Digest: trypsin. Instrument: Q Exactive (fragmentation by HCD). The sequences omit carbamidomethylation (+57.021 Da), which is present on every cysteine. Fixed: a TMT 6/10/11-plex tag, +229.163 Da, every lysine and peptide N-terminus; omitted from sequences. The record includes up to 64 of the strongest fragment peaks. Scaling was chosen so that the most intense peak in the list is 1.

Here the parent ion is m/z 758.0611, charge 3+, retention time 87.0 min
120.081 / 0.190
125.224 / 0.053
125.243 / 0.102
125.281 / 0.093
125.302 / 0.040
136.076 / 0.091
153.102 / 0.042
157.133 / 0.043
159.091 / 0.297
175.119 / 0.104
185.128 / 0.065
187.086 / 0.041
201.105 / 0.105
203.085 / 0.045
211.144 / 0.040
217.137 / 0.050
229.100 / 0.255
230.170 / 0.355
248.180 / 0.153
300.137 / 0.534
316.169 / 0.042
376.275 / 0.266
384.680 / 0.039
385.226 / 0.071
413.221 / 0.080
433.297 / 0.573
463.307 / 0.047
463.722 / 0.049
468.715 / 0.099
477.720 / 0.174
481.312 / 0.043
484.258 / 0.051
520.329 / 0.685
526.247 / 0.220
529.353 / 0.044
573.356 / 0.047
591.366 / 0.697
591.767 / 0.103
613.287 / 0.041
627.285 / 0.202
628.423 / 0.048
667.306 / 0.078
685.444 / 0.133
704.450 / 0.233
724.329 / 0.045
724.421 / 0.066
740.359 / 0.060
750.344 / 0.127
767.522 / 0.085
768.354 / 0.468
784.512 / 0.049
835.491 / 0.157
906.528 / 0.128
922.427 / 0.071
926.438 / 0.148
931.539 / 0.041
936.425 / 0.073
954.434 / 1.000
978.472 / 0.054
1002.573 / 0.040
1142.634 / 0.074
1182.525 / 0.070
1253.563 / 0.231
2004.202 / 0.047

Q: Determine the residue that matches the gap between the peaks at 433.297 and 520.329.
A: Gap 87.032: serine (S), residue mass 87.032.

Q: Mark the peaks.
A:
376.275 y1
433.297 y2
520.329 y3
591.366 y4
704.450 y5
835.491 y6
906.528 y7
667.306 b3
768.354 b4
954.434 b5
1182.525 b7
1253.563 b8
573.356 y4-H2O
750.344 b4-H2O
936.425 b5-H2O
740.359 a4
926.438 a5
157.133 int AI-CO
185.128 int AI
201.105 int PM-CO
203.085 int MA
229.100 int PM
300.137 int PMA
316.169 int MAI
413.221 int PMAI
484.258 int PMAIA
136.076 imm(Y)
159.091 imm(W)
230.170 cleaved tag

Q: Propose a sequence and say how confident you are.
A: YCNTWPMAIAMLASGK
Chance of being right: 99%
Runners-up: nothing close